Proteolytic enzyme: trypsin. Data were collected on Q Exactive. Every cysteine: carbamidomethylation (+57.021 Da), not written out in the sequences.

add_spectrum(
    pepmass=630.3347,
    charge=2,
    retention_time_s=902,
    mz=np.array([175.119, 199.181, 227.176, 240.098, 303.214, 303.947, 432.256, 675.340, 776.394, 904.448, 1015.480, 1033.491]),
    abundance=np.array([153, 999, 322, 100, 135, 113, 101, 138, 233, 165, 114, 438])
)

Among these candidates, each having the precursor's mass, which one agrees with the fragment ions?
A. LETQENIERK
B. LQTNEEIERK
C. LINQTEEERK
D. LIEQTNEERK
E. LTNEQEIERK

Choice D, LIEQTNEERK.

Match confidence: confident
Marked peaks: 199.181 = a2+, 1033.491 = y8+, 227.176 = b2+, 776.394 = y6+, 904.448 = y7+, 675.340 = y5+, 303.214 = y2+, 1015.480 = y8-H2O+, 432.256 = y3+